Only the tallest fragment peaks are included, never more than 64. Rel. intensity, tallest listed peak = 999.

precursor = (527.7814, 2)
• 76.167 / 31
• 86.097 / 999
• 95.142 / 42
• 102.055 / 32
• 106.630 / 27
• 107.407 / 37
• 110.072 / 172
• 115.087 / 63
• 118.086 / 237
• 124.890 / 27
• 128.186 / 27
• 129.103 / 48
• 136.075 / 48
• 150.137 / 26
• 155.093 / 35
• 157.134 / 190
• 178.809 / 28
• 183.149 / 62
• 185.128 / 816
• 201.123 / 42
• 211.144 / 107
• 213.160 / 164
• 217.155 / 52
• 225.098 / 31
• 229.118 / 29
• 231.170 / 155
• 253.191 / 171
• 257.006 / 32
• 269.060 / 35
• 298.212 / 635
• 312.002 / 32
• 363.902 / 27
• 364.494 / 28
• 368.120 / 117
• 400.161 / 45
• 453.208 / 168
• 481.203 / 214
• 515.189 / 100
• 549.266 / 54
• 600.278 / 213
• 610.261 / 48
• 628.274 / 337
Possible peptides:
1) LDDHFPLVV (firm)
Precursor error: -1.2 ppm
Explained intensity: 48%
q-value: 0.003
Species: Saccharomyces cerevisiae
Observed mass: 1053.548 Da
Cleavage: one end was not made by the enzyme
Residues the ladder does not order: L1-D2, D3-H4, P6-L7
Ion assignments:
  86.10 immonium L/I
  110.07 immonium H
  118.09 y1
  201.12 a2
  217.16 y2
  229.12 b2
  368.12 int DDH
  400.16 int DHF
  453.21 a4
  481.20 b4
  515.19 int DDHF
  600.28 a5
  610.26 b5-H2O
  628.27 b5

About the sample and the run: The biological source of the sample is Saccharomyces cerevisiae. Cells lysed by sonication in ProteaseMAX, reduced, alkylated, trypsin digested, desalted on Oasis HLB. Nano LC C18 (120 min gradient) on Q Exactive HF, DDA top 15. Conditions of this sample: medium: YPD. The digest was prepared with trypsin. Spectra were acquired on Q Exactive HF.